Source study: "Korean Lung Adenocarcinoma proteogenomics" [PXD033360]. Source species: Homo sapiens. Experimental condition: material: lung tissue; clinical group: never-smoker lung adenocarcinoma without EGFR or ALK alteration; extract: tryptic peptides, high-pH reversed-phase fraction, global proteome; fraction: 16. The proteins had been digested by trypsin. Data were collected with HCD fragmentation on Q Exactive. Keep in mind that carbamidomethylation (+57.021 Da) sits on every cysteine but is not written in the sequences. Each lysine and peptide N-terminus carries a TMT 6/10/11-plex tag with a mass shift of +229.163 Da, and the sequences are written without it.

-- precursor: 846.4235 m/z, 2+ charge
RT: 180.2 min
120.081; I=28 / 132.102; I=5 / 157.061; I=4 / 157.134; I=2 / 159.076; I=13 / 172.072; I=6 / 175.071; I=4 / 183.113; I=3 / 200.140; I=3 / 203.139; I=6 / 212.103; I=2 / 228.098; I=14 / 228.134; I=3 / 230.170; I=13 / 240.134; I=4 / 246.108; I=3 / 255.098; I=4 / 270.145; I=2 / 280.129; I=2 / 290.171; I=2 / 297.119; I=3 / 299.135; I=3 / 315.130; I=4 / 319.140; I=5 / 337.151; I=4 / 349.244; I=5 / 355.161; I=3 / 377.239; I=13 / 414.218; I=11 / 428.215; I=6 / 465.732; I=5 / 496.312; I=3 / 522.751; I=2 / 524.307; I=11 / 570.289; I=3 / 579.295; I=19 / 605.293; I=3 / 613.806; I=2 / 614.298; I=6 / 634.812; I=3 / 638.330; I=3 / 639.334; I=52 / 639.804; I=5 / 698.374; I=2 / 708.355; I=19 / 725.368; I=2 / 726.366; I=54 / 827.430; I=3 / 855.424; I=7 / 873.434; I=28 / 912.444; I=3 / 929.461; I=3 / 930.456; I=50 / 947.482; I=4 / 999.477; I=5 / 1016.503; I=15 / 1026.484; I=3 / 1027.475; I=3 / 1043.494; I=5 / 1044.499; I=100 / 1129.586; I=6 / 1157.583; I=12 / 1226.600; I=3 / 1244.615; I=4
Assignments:
m/z 132.10: y1
m/z 203.14: y2
m/z 290.17: y3
m/z 377.24: b1
m/z 524.31: b2
m/z 639.33: b3
m/z 726.37: b4
m/z 873.43: b5
m/z 930.46: b6
m/z 1044.50: b7
m/z 1157.58: b8
m/z 1244.62: b9
m/z 708.36: b4-H2O
m/z 855.42: b5-H2O
m/z 912.44: b6-H2O
m/z 1026.48: b7-H2O
m/z 1027.48: b7-NH3
m/z 1226.60: b9-H2O
m/z 349.24: a1
m/z 496.31: a2
m/z 698.37: a4
m/z 1016.50: a7
m/z 1129.59: a8
m/z 157.06: internal SS-H2O
m/z 159.08: internal SA
m/z 172.07: internal GN
m/z 175.07: internal SS
m/z 200.14: internal NL-CO
m/z 228.10: internal SSA-H2O
m/z 228.13: internal NL
m/z 246.11: internal SSA
m/z 319.14: internal FGN
m/z 120.08: immonium F
m/z 230.17: whole tag
Proposed sequence: FFDSFGNLSSASAI (firm, 99%)
Modified residues: only the fixed ones; Monoisotopic mass: 1690.8405 Da; Precursor mass error: -4.8 ppm; Bond coverage: 12 of 13; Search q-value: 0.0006; Termini: one end was not made by the enzyme; Order not shown by the fragments: S10-A11